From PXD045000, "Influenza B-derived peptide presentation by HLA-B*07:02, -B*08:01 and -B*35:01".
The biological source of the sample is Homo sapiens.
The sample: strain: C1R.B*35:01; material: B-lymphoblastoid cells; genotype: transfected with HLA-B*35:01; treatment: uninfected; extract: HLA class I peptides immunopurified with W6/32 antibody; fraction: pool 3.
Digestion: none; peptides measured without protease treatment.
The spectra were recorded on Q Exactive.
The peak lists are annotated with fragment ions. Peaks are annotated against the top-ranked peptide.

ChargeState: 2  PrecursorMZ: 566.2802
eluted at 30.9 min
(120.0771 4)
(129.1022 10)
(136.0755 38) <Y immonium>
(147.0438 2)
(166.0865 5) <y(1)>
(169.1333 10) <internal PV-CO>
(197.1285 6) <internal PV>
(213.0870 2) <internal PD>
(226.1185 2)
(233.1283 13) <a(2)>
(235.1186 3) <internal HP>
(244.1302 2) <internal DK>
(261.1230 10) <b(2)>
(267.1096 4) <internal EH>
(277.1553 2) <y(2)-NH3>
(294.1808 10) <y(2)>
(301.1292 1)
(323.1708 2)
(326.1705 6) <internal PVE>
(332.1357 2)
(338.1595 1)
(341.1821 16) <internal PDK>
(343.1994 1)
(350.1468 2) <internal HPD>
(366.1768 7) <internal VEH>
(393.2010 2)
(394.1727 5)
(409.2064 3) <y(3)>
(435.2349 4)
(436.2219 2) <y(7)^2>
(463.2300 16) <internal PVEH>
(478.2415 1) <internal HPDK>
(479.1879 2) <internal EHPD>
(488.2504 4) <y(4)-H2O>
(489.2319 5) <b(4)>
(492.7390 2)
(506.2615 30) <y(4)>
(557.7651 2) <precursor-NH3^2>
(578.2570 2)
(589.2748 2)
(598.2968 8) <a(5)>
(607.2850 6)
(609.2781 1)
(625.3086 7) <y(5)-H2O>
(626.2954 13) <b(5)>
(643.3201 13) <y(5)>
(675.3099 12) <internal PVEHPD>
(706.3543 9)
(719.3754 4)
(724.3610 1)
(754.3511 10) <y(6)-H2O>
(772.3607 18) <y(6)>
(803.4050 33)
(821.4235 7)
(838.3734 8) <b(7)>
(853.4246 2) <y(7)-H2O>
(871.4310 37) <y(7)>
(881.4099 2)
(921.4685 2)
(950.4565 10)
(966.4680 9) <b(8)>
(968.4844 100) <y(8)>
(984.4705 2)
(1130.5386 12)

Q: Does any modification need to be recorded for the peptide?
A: Modifications to report: none.

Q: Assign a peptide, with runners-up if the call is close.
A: YPVEHPDKF [confident]

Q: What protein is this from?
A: Transitional endoplasmic reticulum ATPase (VCP, P55072), residues 495 to 503.